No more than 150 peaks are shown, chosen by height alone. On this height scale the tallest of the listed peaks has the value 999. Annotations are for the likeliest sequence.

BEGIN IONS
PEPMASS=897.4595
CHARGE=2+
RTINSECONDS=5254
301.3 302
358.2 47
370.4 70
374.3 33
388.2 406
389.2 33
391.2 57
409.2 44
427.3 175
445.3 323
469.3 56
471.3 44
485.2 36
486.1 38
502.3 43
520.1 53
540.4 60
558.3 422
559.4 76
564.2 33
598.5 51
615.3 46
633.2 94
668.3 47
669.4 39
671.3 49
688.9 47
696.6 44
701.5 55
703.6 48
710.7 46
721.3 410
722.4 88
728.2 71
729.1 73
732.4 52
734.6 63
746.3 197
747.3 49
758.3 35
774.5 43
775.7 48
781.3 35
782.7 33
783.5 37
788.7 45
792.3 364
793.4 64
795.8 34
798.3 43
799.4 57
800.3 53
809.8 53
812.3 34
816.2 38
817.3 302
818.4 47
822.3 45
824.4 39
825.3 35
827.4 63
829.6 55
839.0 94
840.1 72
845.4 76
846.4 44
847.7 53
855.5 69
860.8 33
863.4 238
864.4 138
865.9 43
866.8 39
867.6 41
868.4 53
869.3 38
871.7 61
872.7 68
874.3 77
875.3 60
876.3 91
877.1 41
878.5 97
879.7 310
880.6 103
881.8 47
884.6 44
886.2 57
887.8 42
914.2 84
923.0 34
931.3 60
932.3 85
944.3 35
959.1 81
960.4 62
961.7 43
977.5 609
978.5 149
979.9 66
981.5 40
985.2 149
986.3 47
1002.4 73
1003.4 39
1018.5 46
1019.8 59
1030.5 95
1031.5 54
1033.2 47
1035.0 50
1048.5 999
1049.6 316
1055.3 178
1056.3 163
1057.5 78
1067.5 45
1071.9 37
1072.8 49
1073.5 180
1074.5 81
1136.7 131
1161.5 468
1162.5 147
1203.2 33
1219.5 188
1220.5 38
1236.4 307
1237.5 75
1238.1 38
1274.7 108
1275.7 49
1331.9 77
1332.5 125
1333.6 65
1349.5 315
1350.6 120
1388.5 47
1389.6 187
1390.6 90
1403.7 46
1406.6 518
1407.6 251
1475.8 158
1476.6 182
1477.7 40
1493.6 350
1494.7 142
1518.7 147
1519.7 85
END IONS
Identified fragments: y3 at 301.3 | y4 at 388.2 | y5 at 445.3 | y6 at 558.3 | y7 at 721.3 | y8 at 792.3 | y9 at 863.4 | y10 at 977.5 | y11 at 1048.5 | y12 at 1161.5 | y13 at 1274.7 | y14 at 1403.7 | y15 at 1518.7 | b3 at 391.2 | b4 at 520.1 | b5 at 633.2 | b6 at 746.3 | b7 at 817.3 | b8 at 931.3 | b9 at 1002.4 | b10 at 1073.5 | b11 at 1236.4 | b12 at 1349.5 | b13 at 1406.6 | b14 at 1493.6 | y9-H2O at 845.4 | y10-NH3 at 960.4 | y11-H2O at 1030.5 | b5-H2O at 615.3 | b11-NH3 at 1219.5 | b12-NH3 at 1332.5 | b13-H2O at 1388.5 | b13-NH3 at 1389.6 | b14-NH3 at 1476.6 | y4+i at 389.2 | y6+i at 559.4 | y7+i at 722.4 | b6+i at 747.3 | y8+i at 793.4 | b7+i at 818.4 | y9+i at 864.4 | y10+i at 978.5 | b9+i at 1003.4 | y11+i at 1049.6 | b10+i at 1074.5 | y12+i at 1162.5 | b11-NH3+i at 1220.5 | b11+i at 1237.5 | y13+i at 1275.7 | b12-NH3+i at 1333.6 | b12+i at 1350.6 | b13-NH3+i at 1390.6 | b13+i at 1407.6 | b14-NH3+i at 1477.7 | b14+i at 1494.7 | y15+i at 1519.7
Assignment: FQDELIANAAYIGSPGK, very high, 99%
Molecular formula: C81H124N20O26
Monoisotopic mass: 1792.8996 Da
Error: +2.7 ppm
Backbone bonds with an ion: 13 of 16
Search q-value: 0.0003
Taxon: Pisum sativum
Order not fixed by the main ion series: F1-Q2, P15-K17

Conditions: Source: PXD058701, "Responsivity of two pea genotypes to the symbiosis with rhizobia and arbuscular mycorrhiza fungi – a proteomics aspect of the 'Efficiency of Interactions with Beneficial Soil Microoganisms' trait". Biological source: Lathyrus oleraceus. The study compares root proteome responses of a highly symbiotically responsive pea genotype (k-8274) and a low-responsive genotype (k-3358) grown in non-sterile soil. Plants were left uninoculated, given mineral nitrogen, inoculated with rhizobia, or co-inoculated with rhizobia and arbuscular mycorrhizal fungi, and roots were harvested after four weeks. This deposit holds only a subset of runs (control and rhizobia plus AMF). Experimental condition: strain: k-3358 (low responsive); material: root; treatment: non-inoculated control; time: 4 weeks growth; medium: non-sterile soil. The enzyme used for digestion was trypsin. The spectra come from LTQ Orbitrap, and fragmentation was by CID. MS2 resolution: low (0.5 m/z tolerance).